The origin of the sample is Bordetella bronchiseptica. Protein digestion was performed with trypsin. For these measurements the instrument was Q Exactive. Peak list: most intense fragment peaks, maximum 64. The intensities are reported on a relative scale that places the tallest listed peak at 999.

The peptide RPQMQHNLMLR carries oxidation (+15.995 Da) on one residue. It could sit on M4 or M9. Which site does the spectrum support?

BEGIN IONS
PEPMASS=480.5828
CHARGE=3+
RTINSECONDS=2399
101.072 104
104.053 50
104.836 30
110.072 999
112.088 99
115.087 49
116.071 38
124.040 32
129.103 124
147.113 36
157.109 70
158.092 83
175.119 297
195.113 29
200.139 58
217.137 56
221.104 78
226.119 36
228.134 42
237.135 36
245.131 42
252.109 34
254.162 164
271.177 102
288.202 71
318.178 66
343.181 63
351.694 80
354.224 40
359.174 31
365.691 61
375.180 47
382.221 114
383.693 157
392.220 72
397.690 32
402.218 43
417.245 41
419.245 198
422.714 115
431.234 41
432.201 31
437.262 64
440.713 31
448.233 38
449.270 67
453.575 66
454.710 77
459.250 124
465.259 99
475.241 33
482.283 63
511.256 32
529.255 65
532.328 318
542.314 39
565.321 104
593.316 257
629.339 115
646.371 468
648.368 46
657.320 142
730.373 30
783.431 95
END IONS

The site is M4, that is, RPQM(ox)QHNLMLR. The ion evidence from y3 at 419.245, y4 at 532.328 and y5 at 646.371 matches a modified M4 and not a modification on M9.

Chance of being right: 99%
What each peak is:
| m/z | ion |
|---|---|
| 101.072 | imm. Q |
| 104.053 | imm. M |
| 110.072 | imm. H |
| 112.088 | imm. R-NH3 |
| 157.109 | y1-H2O |
| 158.092 | y1-NH3 |
| 175.119 | y1 |
| 200.139 | int NL-CO |
| 217.137 | int LM-CO |
| 226.119 | int PQ |
| 228.134 | int NL |
| 237.135 | b2-NH3 |
| 245.131 | int LM |
| 252.109 | int HN |
| 254.162 | b2 |
| 271.177 | y2-NH3 |
| 288.202 | y2 |
| 354.224 | a3 |
| 359.174 | int NLM |
| 382.221 | b3 |
| 392.220 | y6++ |
| 397.690 | b6++ |
| 402.218 | y3-NH3 |
| 419.245 | y3 |
| 454.710 | b7++ |
| 459.250 | parent-CH4SO+++ |
| 465.259 | b4-CH4SO |
| 511.256 | b8++ |
| 529.255 | b4 |
| 532.328 | y4 |
| 593.316 | b5-CH4SO |
| 629.339 | y5-NH3 |
| 646.371 | y5 |
| 657.320 | b5 |
| 730.373 | b6-CH4SO |
| 783.431 | y6 |